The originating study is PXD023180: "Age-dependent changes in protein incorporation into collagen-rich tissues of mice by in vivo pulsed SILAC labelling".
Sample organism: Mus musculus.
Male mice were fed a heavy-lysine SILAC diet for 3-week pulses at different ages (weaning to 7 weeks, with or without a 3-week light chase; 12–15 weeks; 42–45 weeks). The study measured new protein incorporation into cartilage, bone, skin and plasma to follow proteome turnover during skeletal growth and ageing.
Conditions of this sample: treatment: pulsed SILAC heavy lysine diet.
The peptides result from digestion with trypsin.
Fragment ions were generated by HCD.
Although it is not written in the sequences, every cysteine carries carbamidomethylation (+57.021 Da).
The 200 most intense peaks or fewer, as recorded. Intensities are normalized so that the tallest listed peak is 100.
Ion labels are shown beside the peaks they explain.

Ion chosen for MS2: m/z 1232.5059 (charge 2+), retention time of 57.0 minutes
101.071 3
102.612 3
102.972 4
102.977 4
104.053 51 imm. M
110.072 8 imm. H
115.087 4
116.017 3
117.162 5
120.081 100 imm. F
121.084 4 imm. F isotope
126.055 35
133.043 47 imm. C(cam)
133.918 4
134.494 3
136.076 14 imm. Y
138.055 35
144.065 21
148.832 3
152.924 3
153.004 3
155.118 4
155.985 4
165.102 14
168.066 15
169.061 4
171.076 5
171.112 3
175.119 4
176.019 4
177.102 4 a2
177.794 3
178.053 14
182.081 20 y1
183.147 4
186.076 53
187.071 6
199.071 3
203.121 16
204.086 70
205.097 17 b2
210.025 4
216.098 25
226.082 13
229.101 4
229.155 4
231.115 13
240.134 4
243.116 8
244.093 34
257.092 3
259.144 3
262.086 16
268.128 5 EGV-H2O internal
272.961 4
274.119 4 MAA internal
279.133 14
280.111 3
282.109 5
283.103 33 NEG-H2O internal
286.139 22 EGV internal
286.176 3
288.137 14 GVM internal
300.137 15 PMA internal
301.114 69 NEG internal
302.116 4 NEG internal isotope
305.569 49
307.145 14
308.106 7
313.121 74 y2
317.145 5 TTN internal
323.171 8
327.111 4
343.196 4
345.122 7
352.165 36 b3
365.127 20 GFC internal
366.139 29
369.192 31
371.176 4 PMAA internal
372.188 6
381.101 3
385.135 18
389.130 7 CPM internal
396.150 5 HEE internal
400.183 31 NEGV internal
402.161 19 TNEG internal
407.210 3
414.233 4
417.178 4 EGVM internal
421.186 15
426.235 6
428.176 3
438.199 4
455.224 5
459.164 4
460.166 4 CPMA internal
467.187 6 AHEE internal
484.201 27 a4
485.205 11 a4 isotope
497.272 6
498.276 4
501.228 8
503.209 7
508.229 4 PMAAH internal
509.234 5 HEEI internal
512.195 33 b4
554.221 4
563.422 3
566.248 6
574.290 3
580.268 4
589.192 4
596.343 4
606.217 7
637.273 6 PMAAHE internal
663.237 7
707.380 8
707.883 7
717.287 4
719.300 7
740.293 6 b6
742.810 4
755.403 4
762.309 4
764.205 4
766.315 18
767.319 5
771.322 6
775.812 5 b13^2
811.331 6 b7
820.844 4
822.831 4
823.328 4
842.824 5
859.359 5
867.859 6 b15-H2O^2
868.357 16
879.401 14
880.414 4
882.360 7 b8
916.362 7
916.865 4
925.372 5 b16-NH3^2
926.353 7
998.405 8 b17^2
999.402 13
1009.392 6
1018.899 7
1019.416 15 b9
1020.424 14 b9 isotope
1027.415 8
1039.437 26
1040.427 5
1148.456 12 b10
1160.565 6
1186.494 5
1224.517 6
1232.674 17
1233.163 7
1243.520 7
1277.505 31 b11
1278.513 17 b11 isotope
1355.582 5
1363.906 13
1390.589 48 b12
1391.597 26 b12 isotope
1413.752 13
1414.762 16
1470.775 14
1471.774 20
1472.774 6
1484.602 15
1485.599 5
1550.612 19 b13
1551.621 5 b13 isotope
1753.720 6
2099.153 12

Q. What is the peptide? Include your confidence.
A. FGFCPMAAHEEICTTNEGVMY
Posterior probability: 0.99
Other possibilities: none found